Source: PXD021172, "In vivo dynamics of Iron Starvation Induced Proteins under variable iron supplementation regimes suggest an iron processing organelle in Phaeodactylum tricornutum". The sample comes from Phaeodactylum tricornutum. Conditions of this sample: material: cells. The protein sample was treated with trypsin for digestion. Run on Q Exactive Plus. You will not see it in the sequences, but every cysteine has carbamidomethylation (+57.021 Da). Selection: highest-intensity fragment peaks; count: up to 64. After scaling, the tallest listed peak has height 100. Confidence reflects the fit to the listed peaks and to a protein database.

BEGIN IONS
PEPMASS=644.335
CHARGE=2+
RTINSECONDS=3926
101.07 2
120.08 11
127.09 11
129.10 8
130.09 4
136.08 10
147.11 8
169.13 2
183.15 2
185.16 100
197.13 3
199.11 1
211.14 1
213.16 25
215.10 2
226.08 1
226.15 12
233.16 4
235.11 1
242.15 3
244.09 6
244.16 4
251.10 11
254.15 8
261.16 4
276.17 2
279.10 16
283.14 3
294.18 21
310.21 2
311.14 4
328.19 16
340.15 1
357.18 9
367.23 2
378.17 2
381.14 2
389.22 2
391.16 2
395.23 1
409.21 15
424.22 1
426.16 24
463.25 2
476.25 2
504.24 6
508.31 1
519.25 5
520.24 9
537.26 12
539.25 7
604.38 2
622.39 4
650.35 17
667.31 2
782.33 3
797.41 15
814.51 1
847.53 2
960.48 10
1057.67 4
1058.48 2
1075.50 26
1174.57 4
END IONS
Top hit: LVDYFLQDFK
How sure: secure
Modifications: none
Calculated mass: 1286.6547 Da
Cleavages seen: 9 of 9
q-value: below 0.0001
Neutral mass: 1286.655 Da
Peak assignments: imm. Q (101.07), imm. F (120.08), y1-H2O (129.10), y1-NH3 (130.09), imm. Y (136.08), y1 (147.11), a2 (185.16), b2 (213.16), int. VD (215.10), int. FL-CO (233.16), int. LQ (242.15), int. QD (244.09), int. DY-CO (251.10), int. FL (261.16), y2-H2O (276.17), int. DY (279.10), int. YF-CO (283.14), y2 (294.18), int. YF (311.14), b3 (328.19), int. LQD (357.18), int. VDY (378.17), int. FLQ (389.22), int. QDF (391.16), y3 (409.21), int. YFL (424.22), int. DYF (426.16), int. FLQD (504.24), y4-H2O (519.25), y4-NH3 (520.24), y4 (537.26), int. DYFL (539.25), y5 (650.35), y6 (797.41), y7 (960.48), y8-NH3 (1058.48), y8 (1075.50), y9 (1174.57)